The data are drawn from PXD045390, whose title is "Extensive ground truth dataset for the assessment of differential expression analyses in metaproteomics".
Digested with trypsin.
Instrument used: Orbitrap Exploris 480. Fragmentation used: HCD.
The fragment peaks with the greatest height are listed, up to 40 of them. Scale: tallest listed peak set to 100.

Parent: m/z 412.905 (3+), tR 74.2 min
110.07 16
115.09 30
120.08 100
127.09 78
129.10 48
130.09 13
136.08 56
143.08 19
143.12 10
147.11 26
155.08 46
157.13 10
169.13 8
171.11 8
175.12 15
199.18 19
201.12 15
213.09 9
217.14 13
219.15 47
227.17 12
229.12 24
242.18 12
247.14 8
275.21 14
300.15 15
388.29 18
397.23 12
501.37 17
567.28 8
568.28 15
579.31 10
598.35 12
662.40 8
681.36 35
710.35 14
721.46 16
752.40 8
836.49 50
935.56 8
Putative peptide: GPFVDGYLLKK (confidence 99%)
Theoretical neutral mass: 1235.6914 Da | Bonds covered: 8 of 10 | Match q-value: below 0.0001
Labelled peaks: 120.08 [immonium F]; 127.09 [a2]; 136.08 [immonium Y]; 836.49 [y7]; 129.10 [y1-H2O]; 219.15 [int FV-CO]; 155.08 [b2]; 147.11 [y1]; 199.18 [int LL-CO]; 388.29 [y3]; 501.37 [y4]; 721.46 [y6]; 275.21 [y2]; 130.09 [y1-NH3]; 242.18 [int LK]; 227.17 [int LL]; 247.14 [int FV]; 935.56 [y8]